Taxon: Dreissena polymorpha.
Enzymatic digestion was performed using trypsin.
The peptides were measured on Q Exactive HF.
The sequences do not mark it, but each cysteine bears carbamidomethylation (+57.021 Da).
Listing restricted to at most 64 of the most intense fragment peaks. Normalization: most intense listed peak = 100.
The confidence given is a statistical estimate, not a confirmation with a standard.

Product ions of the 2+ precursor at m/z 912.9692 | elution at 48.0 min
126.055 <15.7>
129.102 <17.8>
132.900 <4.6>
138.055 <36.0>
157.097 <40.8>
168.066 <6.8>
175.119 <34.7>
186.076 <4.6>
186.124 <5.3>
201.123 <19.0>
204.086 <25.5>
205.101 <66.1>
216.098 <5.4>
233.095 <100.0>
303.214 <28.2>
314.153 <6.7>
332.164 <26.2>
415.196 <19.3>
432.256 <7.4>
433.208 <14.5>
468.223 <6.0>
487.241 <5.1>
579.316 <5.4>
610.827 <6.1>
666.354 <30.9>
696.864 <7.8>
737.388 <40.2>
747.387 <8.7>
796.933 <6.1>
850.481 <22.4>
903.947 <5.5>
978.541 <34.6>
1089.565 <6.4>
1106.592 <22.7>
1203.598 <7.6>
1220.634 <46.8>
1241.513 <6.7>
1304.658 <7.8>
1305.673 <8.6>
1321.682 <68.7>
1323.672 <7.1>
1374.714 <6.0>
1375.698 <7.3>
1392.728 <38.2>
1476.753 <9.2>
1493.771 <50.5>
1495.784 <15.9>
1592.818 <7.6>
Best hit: TMVTATNQQLASFEKR - firm, 99%
Chemical formula: C77H129N23O26S
Calculated mass: 1823.9200 Da
Precursor error: +2.1 ppm
Matched intensity: 80%
Measured neutral mass: 1823.924 Da
Residues whose order the peaks leave open: T1-M2
Peak assignments: y1 (175.119) | y2 (303.214) | y3 (432.256) | y4 (579.316) | y5 (666.354) | y6 (737.388) | y7 (850.481) | y8 (978.541) | y9 (1106.592) | y10 (1220.634) | y10^2 (610.827) | y11 (1321.682) | y12 (1392.728) | y12^2 (696.864) | y13 (1493.771) | y13^2 (747.387) | y14 (1592.818) | y14^2 (796.933) | b2 (233.095) | b3 (332.164) | b4 (433.208) | y9-NH3 (1089.565) | y10-NH3 (1203.598) | y11-NH3 (1304.658) | y12-H2O (1374.714) | y12-NH3 (1375.698) | y13-NH3 (1476.753) | b3-H2O (314.153) | b4-H2O (415.196) | a2 (205.101) | p-H2O^2 (903.947) | int(VT) (201.123) | int(TN) (216.098) | y11-NH3 isotope (1305.673)